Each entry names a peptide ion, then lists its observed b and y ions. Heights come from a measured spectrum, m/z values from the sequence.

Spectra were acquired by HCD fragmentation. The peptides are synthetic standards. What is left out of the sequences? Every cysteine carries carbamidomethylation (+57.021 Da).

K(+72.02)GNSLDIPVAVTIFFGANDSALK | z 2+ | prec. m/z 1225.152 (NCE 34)
147.113(12) = y1+, 258.145(41) = b2+, 372.188(51) = b3+, 418.266(22) = y4+, 459.220(21) = b4+, 687.331(53) = b6+, 775.394(58) = y8+, 922.463(51) = y9+
1069.531(65) = y10+, 1283.663(47) = y12+, 1453.769(31) = y14+, 1649.890(100) = y16+

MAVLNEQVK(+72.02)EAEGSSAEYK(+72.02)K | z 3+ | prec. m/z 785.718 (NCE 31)
147.113(56) = y1+, 203.085(67) = b2+, 302.153(59) = b3+, 347.229(36) = y2+, 399.206(8) = y6++, 415.237(11) = b4+, 442.722(1) = y7++, 471.232(11) = y8++
510.292(52) = y3+, 529.280(14) = b5+, 535.754(1) = y9++, 543.287(23) = b9++, 571.272(6) = y10++, 607.808(8) = b10++, 639.335(30) = y4+, 643.326(5) = b11++
658.323(9) = b6+, 710.372(30) = y5+, 736.359(10) = b13++, 797.404(31) = y6+, 849.415(3) = y14++, 884.436(28) = y7+, 885.450(35) = b8+, 941.457(100) = y8+
970.958(1) = y16++, 1070.500(40) = y9+, 1085.566(7) = b9+, 1105.020(1) = b19++, 1112.553(5) = y19++, 1141.537(37) = y10+, 1214.609(5) = b10+, 1270.580(28) = y11+
1285.646(3) = b11+, 1470.696(5) = y12+, 1471.710(7) = b13+, 1569.764(1) = y13+, 1845.854(1) = b17+

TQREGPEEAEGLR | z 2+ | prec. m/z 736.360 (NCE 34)
175.119(40) = y1+, 230.114(40) = b2+, 288.203(10) = y2+, 474.267(18) = y4+, 545.304(13) = y5+, 649.305(10) = b12++, 674.347(15) = y6+, 957.464(100) = y9+
1086.506(91) = y10+

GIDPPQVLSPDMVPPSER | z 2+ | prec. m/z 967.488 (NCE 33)
171.113(8) = b2+, 175.119(35) = y1+, 286.140(19) = b3+, 304.162(2) = y2+, 383.193(7) = b4+, 488.246(8) = y4+, 585.299(100) = y5+, 608.304(3) = b6+
684.367(7) = y6+, 707.372(16) = b7+, 815.408(21) = y7+, 820.456(12) = b8+, 824.922(22) = y15++, 907.488(8) = b9+, 930.435(4) = y8+, 1027.488(48) = y9+
1114.520(50) = y10+, 1227.604(39) = y11+, 1250.609(13) = b12+, 1326.672(11) = y12+, 1349.677(2) = b13+, 1454.731(3) = y13+, 1551.784(11) = y14+

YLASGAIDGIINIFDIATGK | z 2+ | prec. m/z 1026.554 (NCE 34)
147.113(20) = y1+, 204.134(31) = y2+, 277.155(100) = b2+, 305.182(66) = y3+, 348.192(37) = b3+, 376.219(77) = y4+, 489.303(53) = y5+, 492.245(24) = b5+
563.282(32) = b6+, 604.330(51) = y6+, 676.366(11) = b7+, 751.398(64) = y7+, 864.483(17) = y8+, 978.525(57) = y9+, 1091.609(43) = y10+, 1261.715(41) = y12+
1376.742(49) = y13+

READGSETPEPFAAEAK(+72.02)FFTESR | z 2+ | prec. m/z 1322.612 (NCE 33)
175.119(14) = y1+, 262.151(31) = y2+, 472.215(100) = b4+, 492.241(5) = y4+, 616.269(4) = b6+, 639.310(5) = y5+, 745.311(13) = b7+, 786.378(4) = y6+
846.359(10) = b8+, 1057.531(15) = y8+, 1072.454(24) = b10+, 1257.611(4) = y10+, 1328.648(5) = y11+, 1387.612(5) = b13+, 1572.769(20) = y13+, 1587.692(5) = b15+
1658.729(3) = b16+, 1798.865(8) = y15+, 1899.912(5) = y16+

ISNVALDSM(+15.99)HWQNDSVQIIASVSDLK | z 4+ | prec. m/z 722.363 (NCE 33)
147.113(100) = y1+, 201.123(40) = b2+, 260.197(30) = y2+, 315.166(94) = b3+, 375.224(10) = y3+, 414.235(23) = b4+, 825.072(90) = y22+++, 858.095(23) = y23+++
1084.526(16) = b19++, 1237.105(19) = y22++

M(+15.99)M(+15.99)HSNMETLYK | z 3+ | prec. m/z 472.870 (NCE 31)
147.113(85) = y1+, 212.134(8) = y3++, 216.572(1) = b3++, 260.088(2) = b4++, 262.658(9) = y4++, 310.176(100) = y2+, 317.110(27) = b5++, 327.179(6) = y5++
382.630(5) = b6++, 392.699(4) = y6++, 423.260(33) = y3+, 432.137(7) = b3+, 447.151(3) = b7++, 497.675(4) = b8++, 519.169(4) = b4+, 524.308(98) = y4+
561.766(5) = y9++, 633.212(30) = b5+, 635.284(7) = y10++, 653.350(56) = y5+, 764.252(9) = b6+, 784.391(14) = y6+, 893.295(3) = b7+, 898.434(3) = y7+
985.466(3) = y8+, 994.343(3) = b8+, 1107.427(1) = b9+

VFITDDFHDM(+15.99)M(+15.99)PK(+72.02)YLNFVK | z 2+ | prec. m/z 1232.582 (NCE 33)
147.113(82) = y1+, 246.181(51) = y2+, 247.144(100) = b2+, 393.250(64) = y3+, 507.293(33) = y4+, 620.377(36) = y5+, 975.457(31) = b8+, 1080.609(52) = y8+
1090.484(48) = b9+

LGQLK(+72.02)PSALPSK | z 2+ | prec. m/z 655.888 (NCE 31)
147.113(61) = y1+, 171.113(34) = b2+, 234.145(13) = y2+, 299.171(63) = b3+, 331.198(100) = y3+, 350.205(4) = y7++, 412.255(14) = b4+, 444.282(13) = y4+
450.263(1) = y8++, 506.806(4) = y9++, 570.835(11) = y10++, 582.835(5) = b11++, 612.372(15) = b5+, 699.404(100) = y7+, 867.493(1) = b8+, 899.520(28) = y8+
980.578(1) = b9+, 1012.604(15) = y9+, 1197.684(1) = y11+

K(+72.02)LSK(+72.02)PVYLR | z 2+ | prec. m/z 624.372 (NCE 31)
175.119(26) = y1+, 288.203(8) = y2+, 314.207(24) = b2+, 324.197(1) = y5++, 401.239(12) = b3+, 424.255(5) = y6++, 451.266(5) = y3+, 480.774(3) = b7++
647.388(72) = y5+, 847.504(11) = y6+, 934.536(100) = y7+, 1047.620(22) = y8+

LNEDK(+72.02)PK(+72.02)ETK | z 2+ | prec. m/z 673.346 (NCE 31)
147.113(6) = y1+, 228.134(14) = b2+, 248.160(5) = y2+, 337.690(1) = y5++, 357.177(4) = b3+, 377.203(4) = y3+, 437.748(1) = y6++, 472.204(5) = b4+
485.248(1) = b7++, 495.261(1) = y7++, 559.782(1) = y8++, 577.319(2) = y4+, 616.804(1) = y9++, 674.372(100) = y5+, 874.488(7) = y6+, 989.515(6) = y7+
1098.531(1) = b8+, 1118.558(8) = y8+, 1199.579(1) = b9+, 1232.600(3) = y9+